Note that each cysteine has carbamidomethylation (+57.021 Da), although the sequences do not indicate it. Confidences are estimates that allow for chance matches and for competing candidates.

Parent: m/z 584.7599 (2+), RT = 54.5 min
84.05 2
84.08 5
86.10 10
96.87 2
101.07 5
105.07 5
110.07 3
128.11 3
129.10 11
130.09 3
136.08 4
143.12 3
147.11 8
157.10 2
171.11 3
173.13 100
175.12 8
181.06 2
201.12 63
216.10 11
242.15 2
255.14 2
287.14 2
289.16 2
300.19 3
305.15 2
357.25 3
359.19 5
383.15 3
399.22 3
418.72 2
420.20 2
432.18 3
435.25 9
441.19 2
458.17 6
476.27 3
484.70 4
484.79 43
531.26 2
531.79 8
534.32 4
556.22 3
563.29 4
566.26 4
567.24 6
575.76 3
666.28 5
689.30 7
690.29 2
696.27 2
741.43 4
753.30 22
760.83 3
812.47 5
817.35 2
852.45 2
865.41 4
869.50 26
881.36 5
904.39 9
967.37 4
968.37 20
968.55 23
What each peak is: [(84.05, "E-H2O immonium"), (86.10, "L/I immonium"), (101.07, "Q immonium"), (173.13, "a2"), (175.12, "y1"), (201.12, "b2"), (216.10, "internal SQ"), (289.16, "y2"), (420.20, "y3"), (432.18, "y7-H2O++"), (441.19, "y7++"), (484.70, "y8++"), (567.24, "y4"), (575.76, "precursor-H2O++"), (689.30, "y6-CH4SO"), (696.27, "y5"), (753.30, "y6"), (881.36, "y7"), (904.39, "y8-CH4SO")]
ID: SISQGEM[Oxidation]MNR
How sure: highly likely, 90%
Alternatives: SISQGEMM[Oxidation]NR [less likely, 5%]
Modifications: oxidation on M7
Theoretical neutral mass: 1167.5012 Da
Mass error: +3.4 ppm
Bond coverage: 8 of 9
Measured neutral mass: 1167.505 Da
Stretches of unproven order: S1-I2
Another precursor seems to contribute: TVVGANNRPLK (2+, m/z 584.84): y1 147.11, b3 300.19, y3 357.25, y6 741.43, y7 812.47, y8 869.50

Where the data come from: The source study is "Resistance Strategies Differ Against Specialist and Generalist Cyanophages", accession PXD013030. Experimental condition: organism: Synechococcus; treatment: cyanophage infection. The enzyme used for digestion was trypsin. Fragment spectra were generated by HCD and measured on Q Exactive.